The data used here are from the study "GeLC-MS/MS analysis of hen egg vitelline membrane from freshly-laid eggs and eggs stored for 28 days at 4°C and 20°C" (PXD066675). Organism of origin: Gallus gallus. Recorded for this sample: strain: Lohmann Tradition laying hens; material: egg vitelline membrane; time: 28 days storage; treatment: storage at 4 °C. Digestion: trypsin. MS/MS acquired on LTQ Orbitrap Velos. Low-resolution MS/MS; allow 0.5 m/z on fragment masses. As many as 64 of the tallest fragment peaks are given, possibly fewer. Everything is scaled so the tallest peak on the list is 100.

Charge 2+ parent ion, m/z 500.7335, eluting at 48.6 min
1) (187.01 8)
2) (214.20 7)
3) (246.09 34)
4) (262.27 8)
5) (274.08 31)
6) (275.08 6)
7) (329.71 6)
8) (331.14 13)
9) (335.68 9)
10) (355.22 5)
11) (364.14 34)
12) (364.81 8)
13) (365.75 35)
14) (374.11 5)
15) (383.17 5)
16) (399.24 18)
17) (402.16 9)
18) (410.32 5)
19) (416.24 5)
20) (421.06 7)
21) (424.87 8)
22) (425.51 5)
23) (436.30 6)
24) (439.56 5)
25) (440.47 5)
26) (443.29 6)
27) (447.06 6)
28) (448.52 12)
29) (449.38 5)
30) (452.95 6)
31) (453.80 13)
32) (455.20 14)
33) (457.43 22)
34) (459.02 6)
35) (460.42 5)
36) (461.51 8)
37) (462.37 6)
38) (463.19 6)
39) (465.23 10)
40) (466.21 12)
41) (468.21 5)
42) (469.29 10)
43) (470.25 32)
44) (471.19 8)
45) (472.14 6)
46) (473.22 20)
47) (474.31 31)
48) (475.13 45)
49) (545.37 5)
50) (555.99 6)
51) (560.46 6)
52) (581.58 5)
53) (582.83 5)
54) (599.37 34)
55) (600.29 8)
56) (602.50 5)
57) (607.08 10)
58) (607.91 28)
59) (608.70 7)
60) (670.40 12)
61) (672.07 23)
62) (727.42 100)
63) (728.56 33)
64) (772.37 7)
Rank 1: SWGAEAHSR
Confidence: secure
Other contenders: nothing close
Mass error: +0.2 ppm
Intensity explained: 46%
Cleavages seen: 7 of 8
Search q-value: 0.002
Protein: Zona pellucida sperm-binding protein 3 (ZP3, P79762)
Location: 38-46
Protein's organism: Gallus gallus
Neutral mass: 999.452 Da
Specificity: one end was not made by the enzyme
Order not shown by the fragments: S8-R9
Fragment matches:
246.09	a2
262.27	y2
274.08	b2
331.14	b3
335.68	y6(2+)
364.14	y7(2+)
399.24	y3
402.16	b4
457.43	y8(2+)
470.25	y4
471.19	y4 M+1
599.37	y5
600.29	y5 M+1
670.40	y6
727.42	y7
728.56	y7 M+1